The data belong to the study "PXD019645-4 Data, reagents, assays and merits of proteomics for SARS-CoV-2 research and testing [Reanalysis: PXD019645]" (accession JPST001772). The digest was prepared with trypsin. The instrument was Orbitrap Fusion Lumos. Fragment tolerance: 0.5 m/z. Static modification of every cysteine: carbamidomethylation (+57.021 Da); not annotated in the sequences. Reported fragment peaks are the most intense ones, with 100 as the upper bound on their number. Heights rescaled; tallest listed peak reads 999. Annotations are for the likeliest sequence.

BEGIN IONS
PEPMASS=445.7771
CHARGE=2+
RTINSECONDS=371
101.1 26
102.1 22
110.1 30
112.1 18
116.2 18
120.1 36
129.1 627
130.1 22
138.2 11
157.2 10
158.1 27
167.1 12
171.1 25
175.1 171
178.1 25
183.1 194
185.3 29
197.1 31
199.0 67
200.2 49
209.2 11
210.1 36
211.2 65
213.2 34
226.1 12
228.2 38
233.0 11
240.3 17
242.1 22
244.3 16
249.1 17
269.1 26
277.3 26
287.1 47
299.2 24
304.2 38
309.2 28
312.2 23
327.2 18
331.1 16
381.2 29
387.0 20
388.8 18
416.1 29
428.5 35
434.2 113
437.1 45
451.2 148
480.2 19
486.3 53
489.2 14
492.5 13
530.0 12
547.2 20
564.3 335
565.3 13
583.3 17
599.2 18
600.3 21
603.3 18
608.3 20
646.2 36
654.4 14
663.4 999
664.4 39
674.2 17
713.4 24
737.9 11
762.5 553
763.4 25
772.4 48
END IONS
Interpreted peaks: 175.1 y1 +R; 564.3 y4 +YLL; 663.4 y5 +V; 762.5 y6 +V; 129.1 b2 +GA; 228.2 b3 +V; 158.1 y1-NH3; 210.1 b3-H2O; 309.2 b4-H2O; 101.1 a2; 299.2 a4; 565.3 y4 isotope; 664.4 y5 isotope; 763.4 y6 isotope
Candidate sequences:
1. GAVVYLLR (confidence 85%)
2. GAVVLYLR (confidence 15%)
Mods: none; Formula: C42H71N11O10; Intensity explained: 62%; Cleavages seen: 4 of 7; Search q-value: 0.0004; Measured neutral mass: 889.540 Da